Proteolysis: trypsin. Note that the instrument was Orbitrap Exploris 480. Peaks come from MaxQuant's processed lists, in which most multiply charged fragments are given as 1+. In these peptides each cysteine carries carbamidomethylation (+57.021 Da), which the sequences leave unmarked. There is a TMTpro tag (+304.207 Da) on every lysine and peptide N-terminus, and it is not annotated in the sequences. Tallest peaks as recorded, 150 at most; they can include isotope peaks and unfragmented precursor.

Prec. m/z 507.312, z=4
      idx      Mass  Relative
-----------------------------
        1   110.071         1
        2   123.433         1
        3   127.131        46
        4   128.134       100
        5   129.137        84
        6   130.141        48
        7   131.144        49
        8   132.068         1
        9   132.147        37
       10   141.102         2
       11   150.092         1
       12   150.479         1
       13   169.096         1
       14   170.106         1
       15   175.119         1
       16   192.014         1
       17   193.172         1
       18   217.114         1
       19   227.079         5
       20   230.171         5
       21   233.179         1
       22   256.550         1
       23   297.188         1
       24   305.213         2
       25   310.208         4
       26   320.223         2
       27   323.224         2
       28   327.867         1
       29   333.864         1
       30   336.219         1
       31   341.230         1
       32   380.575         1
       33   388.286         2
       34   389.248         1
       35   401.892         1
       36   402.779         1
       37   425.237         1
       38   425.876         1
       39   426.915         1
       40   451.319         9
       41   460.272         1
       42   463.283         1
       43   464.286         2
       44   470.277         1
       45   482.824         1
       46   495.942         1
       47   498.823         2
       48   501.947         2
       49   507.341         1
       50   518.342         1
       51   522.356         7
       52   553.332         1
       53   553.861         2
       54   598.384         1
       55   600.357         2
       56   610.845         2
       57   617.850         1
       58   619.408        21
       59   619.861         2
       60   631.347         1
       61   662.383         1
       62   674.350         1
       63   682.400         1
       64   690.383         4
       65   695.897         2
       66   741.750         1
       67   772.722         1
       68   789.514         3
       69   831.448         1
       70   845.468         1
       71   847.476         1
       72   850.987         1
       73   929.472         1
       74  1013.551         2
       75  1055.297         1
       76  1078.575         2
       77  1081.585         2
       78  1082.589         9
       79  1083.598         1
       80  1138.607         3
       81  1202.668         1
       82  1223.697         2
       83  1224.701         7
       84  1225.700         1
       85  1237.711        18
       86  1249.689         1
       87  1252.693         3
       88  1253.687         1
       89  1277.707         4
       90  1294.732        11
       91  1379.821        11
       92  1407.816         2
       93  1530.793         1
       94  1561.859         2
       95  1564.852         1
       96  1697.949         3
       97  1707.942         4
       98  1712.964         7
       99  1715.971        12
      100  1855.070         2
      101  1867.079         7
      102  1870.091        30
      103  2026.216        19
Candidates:
  RNDKDGIPAK (confidence 0.99)
Formula: C70[13C]21H155N19[15N]6O25 | Bond coverage: 6 of 9 | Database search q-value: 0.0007 | Precursor neutral mass: 2025.219 Da
Identified fragments: 451.32 y1, 522.36 y2, 619.41 y3, 310.21 y3++, 789.51 y5, 690.38 b3, 1237.71 b5, 1294.73 b6, 1407.82 b7, 553.33 b4-NH3++, 610.85 b5-NH3++, 1277.71 b6-NH3, 695.90 b7-NH3++, 662.38 a3, 1379.82 a7, 2026.22 precursor, 305.21 intact tag, 127.13 reporter, 128.13 reporter, 129.14 reporter, 130.14 reporter, 131.14 reporter, 132.15 reporter